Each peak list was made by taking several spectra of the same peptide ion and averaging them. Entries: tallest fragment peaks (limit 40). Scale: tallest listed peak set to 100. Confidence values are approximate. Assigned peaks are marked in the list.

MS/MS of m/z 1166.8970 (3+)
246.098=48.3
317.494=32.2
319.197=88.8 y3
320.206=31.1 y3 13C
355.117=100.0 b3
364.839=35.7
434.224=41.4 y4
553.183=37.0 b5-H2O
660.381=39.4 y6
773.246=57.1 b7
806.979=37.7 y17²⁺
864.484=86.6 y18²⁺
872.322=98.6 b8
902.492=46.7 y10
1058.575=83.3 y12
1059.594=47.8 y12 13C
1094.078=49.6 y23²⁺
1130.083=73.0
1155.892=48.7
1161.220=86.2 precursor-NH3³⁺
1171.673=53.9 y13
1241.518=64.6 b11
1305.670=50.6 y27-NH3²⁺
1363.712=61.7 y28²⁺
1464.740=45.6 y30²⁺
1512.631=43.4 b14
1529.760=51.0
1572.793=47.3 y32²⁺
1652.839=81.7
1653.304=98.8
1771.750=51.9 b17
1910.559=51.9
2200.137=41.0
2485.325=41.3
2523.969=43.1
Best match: GHC[Carbamidomethyl]SESDVQQLAAESGDDRSVVIGVGGGALLDTAK 0.90
Mods: carbamidomethylation on C3; Protein: Hydroxycarboxylate dehydrogenase A (hcxA, P45579); Protein positions: 69-103

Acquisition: The material is from Escherichia coli. MS/MS fragmentation: HCD.